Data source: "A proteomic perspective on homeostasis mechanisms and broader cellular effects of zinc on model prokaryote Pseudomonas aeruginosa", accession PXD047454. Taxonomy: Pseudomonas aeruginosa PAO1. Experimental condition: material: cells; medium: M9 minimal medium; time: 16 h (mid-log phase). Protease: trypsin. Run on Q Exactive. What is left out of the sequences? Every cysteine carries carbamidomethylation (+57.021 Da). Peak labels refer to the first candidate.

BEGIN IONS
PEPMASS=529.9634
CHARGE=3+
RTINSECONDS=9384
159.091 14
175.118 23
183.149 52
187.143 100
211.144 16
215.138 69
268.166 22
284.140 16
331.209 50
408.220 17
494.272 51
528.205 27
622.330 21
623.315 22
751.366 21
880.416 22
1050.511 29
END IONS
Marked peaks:
| m/z | ion |
|---|---|
| 175.118 | y1 |
| 331.209 | y3 |
| 494.272 | y4 |
| 622.330 | y5 |
| 751.366 | y6 |
| 880.416 | y7 |
| 1050.511 | y9 |
| 215.138 | b2 |
| 187.143 | a2 |
| 183.149 | int LP-CO |
| 211.144 | int LP |
| 268.166 | int PIG |
ID: TLLPIGLEEQYGVR (high, 99%)
Error: +1.0 ppm
Intensity explained: 83%
Precursor neutral mass: 1586.868 Da
Residues whose order the peaks leave open: T1-L2, L3-I5, G6-L7, G12-V13